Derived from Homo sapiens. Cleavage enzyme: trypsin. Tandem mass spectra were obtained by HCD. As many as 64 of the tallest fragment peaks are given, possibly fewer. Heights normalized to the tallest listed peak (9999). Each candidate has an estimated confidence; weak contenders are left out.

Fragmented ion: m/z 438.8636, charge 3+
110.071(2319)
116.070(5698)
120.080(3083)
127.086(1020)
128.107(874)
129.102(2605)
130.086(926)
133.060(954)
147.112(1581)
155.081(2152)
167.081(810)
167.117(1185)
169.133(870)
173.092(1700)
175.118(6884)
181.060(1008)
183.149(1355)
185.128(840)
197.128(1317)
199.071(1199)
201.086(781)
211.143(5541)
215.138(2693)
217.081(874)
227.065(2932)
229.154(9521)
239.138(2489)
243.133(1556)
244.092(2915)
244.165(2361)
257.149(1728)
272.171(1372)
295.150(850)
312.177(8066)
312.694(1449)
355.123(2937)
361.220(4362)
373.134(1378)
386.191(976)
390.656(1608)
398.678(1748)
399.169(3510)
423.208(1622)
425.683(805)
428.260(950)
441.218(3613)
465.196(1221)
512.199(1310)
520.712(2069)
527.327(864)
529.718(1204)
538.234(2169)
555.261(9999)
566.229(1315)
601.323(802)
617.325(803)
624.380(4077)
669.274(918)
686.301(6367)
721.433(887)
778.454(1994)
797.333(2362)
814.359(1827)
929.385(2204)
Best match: [Acetyl]-TLEDQMNEHR 99%
Molecular formula: C52H83N17O21S
Error: +1.5 ppm
Matched intensity: 61%
Cleavages seen: 8 of 9
Precursor neutral mass: 1313.569 Da
Interpreted peaks:
110.071(2319) <imm. H>
116.070(5698) <a(1)>
120.080(3083) <n/a>
127.086(1020) <n/a>
128.107(874) <n/a>
129.102(2605) <n/a>
130.086(926) <n/a>
133.060(954) <n/a>
147.112(1581) <n/a>
155.081(2152) <n/a>
167.081(810) <n/a>
167.117(1185) <n/a>
169.133(870) <n/a>
173.092(1700) <n/a>
175.118(6884) <y(1)>
181.060(1008) <n/a>
183.149(1355) <n/a>
185.128(840) <n/a>
197.128(1317) <n/a>
199.071(1199) <n/a>
201.086(781) <n/a>
211.143(5541) <n/a>
215.138(2693) <LE-CO internal>
217.081(874) <n/a>
227.065(2932) <n/a>
229.154(9521) <a(2)>
239.138(2489) <b(2)-H2O>
243.133(1556) <LE internal>
244.092(2915) <DQ internal>
244.165(2361) <n/a>
257.149(1728) <b(2)>
272.171(1372) <n/a>
295.150(850) <y(2)-NH3>
312.177(8066) <y(2)>
312.694(1449) <n/a>
355.123(2937) <EDQ-H2O internal>
361.220(4362) <n/a>
373.134(1378) <EDQ internal>
386.191(976) <b(3)>
390.656(1608) <n/a>
398.678(1748) <y(6)-H2O^2+>
399.169(3510) <y(6)-NH3^2+>
423.208(1622) <y(3)-H2O>
425.683(805) <n/a>
428.260(950) <n/a>
441.218(3613) <y(3)>
465.196(1221) <y(7)^2+>
512.199(1310) <n/a>
520.712(2069) <y(8)-H2O^2+>
527.327(864) <n/a>
529.718(1204) <y(8)^2+>
538.234(2169) <y(4)-NH3>
555.261(9999) <y(4)>
566.229(1315) <n/a>
601.323(802) <n/a>
617.325(803) <n/a>
624.380(4077) <n/a>
669.274(918) <y(5)-NH3>
686.301(6367) <y(5)>
721.433(887) <n/a>
778.454(1994) <n/a>
797.333(2362) <y(6)-NH3>
814.359(1827) <y(6)>
929.385(2204) <y(7)>